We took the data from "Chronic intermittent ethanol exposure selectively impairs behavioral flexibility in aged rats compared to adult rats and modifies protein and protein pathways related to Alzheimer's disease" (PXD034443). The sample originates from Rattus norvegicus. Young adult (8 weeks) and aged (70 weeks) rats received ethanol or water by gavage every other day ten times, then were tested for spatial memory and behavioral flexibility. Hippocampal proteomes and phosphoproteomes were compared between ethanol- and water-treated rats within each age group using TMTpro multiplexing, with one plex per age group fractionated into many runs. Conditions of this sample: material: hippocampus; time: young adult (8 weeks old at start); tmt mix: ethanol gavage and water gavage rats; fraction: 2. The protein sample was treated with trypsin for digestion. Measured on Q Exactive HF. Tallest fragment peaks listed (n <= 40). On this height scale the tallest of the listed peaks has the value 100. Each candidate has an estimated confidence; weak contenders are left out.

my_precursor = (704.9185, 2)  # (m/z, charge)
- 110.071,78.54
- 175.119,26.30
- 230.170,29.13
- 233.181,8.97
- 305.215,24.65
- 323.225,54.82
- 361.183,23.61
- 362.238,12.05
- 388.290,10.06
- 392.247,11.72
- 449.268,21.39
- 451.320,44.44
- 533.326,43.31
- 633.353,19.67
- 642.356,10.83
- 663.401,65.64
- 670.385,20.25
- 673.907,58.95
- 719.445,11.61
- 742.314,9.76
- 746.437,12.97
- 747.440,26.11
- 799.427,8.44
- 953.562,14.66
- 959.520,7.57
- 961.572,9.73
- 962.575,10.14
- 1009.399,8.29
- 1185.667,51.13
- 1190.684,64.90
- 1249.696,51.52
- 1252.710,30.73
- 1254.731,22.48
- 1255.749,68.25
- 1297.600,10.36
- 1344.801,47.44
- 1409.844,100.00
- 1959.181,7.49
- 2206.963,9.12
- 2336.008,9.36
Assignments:
451.32  y1
663.40  y3
362.24  b1
449.27  b2
633.35  b4
746.44  b5
305.22  cleaved tag
Rank 1: [TMTpro]-GSPSLPDK[TMTpro]
Est. probability: 0.95
Mods: a TMTpro tag on the N-terminus and a TMTpro tag on K8
Formula: C50[13C]14H107N11[15N]4O19
Precursor error: +0.4 ppm
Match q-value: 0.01
Measured neutral mass: 1407.822 Da
Order not fixed by the main ion series: P3-S4, P6-D7